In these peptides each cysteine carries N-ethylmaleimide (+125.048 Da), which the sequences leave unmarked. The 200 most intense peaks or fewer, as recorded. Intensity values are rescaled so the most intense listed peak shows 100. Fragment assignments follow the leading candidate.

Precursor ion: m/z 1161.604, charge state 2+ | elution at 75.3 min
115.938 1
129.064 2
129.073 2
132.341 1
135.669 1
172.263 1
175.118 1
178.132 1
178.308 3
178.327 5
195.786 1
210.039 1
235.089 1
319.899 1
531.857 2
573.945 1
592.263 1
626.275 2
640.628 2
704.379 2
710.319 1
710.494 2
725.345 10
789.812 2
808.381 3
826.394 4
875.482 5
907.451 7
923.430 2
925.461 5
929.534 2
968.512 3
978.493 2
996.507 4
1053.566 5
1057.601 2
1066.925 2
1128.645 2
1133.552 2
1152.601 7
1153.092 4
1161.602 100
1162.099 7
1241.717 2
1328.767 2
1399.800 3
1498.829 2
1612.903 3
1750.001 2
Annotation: 175.118 = y1; 929.534 = y8; 1057.601 = y9; 1128.645 = y10; 1241.717 = y11; 1328.767 = y12; 1399.800 = y13; 1612.903 = y15; 875.482 = y16(2+); 968.512 = y18(2+); 1053.566 = y20(2+); 710.319 = b7; 923.430 = b9; 1152.601 = prec-H2O(2+); 1161.602 = prec(2+); 1153.092 = prec-H2O(2+) iso1; 1162.099 = prec(2+) iso1
Best candidate: TDAVADHNVASLAQGTIIQLER
Est. probability: 0.99
Mods: none; Elemental formula: C98H164N30O35; Bonds covered: 11 of 21; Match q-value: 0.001; From protein: glutamate--tRNA ligase (FGENESH: predicted gene_13.274, A0A0K3CNL8); Protein positions: 684-705; Protein's organism: Rhodotorula toruloides; Order not shown by the fragments: T1-D2, A3-V4, A5-D6, N8-V9, G15-E21

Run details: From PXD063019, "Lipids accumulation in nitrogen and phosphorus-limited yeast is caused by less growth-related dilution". Organisms in this study: Yarrowia lipolytica and Rhodotorula toruloides. The sample: strain: IFO0880; material: cells; method: label-free data-dependent acquisition, Orbitrap Fusion Lumos. The proteins had been digested by trypsin. Fragmentation was done with HCD.